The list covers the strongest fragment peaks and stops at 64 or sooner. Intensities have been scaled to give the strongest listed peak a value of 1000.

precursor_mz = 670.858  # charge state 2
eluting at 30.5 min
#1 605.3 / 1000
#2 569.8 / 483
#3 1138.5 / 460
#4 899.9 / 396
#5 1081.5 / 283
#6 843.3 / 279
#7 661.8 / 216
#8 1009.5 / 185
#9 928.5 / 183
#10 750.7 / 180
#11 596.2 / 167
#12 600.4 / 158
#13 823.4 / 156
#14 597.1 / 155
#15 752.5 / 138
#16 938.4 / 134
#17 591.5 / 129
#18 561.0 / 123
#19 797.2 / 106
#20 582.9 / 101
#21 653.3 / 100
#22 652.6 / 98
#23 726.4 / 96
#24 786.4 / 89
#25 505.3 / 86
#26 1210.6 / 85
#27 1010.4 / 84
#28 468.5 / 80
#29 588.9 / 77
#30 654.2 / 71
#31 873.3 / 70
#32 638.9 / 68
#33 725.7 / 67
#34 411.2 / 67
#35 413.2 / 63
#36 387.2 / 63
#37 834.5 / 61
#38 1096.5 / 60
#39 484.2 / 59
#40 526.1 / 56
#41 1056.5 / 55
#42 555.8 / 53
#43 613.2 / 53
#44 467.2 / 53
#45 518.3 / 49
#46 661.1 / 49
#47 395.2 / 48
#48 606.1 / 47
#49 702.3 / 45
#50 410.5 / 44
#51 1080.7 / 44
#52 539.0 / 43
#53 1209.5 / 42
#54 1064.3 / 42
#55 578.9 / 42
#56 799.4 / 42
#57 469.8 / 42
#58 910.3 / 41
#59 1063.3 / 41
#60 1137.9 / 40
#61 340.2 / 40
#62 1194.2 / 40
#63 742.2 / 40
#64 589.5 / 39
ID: GNLKPEIADAEAL [secure]
Formula: C58H97N15O21
Intensity explained: 45%
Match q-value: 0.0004
Taxon: Acetobacterium wieringae
Specificity: one end was not made by the enzyme
Residues whose order the peaks leave open: G1-L3, P5-E6
Peak annotations: [(395.2, "b4-H2O"), (413.2, "b4"), (505.3, "b10²⁺"), (518.3, "y5"), (569.8, "b11²⁺"), (605.3, "b12²⁺"), (661.8, "parent-H2O²⁺"), (702.3, "y7"), (752.5, "b7"), (823.4, "b8"), (928.5, "y9"), (938.4, "b9"), (1009.5, "b10"), (1010.4, "b10 iso1"), (1056.5, "y10"), (1138.5, "b11"), (1209.5, "b12")]

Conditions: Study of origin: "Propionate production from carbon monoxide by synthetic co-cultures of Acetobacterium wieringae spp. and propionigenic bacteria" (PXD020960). Organisms in this study: Acetobacterium wieringae and Anaerotignum neopropionicum DSM 3847. Sample conditions: strain: Acetobacterium wieringae strain JM + Anaerotignum neopropionicum DSM 3847; material: cell pellet; treatment: carbon monoxide with 20 mM acetate; medium: basal medium with 1 mM formate, 0.1 g/L yeast extract, 20 mM acetate, CO/N2/CO2 (50:30:20) headspace; time: day 15; extract: SDS lysate, in-gel trypsin digest; fraction: gel slice 2. Digestion of the proteins employed trypsin. The spectra come from LTQ Orbitrap, and fragmentation was by CID. Low-resolution MS/MS; allow 0.5 m/z on fragment masses.